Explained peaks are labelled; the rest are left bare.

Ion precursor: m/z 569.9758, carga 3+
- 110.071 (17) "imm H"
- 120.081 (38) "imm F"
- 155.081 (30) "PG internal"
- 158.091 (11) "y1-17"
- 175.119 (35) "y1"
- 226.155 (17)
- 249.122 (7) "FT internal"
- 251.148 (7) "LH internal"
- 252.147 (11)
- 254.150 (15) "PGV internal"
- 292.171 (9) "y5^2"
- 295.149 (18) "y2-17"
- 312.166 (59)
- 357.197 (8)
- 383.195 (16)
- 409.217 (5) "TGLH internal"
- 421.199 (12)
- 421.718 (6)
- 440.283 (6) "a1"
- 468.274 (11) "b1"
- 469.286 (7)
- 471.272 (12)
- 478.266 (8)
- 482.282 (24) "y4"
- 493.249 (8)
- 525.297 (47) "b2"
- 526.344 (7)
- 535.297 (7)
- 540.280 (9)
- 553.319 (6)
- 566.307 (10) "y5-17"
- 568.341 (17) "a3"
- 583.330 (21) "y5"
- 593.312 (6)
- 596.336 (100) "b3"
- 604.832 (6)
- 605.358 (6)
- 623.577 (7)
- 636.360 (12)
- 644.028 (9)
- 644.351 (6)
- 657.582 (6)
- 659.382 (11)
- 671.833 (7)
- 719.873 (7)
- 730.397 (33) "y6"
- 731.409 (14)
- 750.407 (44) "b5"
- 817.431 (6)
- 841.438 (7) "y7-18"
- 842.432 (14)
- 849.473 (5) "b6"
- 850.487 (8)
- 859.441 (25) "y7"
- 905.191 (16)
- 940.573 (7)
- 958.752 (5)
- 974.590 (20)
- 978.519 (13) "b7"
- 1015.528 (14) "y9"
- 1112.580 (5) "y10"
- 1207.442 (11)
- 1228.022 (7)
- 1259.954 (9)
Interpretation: (tmtpro)-YGAPGVEFTGLHR
Probability: 99%
Could also be: none
PTMs: a TMTpro tag on the N-terminus; Molecular formula: C72[13C]7H119N19[15N]2O21; Cleavages seen: 10 of 12; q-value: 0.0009; Source protein: Lethal(2) giant larvae protein homolog 1 (LLGL1, Q15334); Species: Homo sapiens

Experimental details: Derived from Homo sapiens. Recorded for this sample: run type: fraction series; material: spinal cord tissue; extract: high-pH reversed-phase peptide fraction; fraction: 87. The protein sample was treated with trypsin for digestion. Instrument and fragmentation method: Orbitrap Astral, HCD.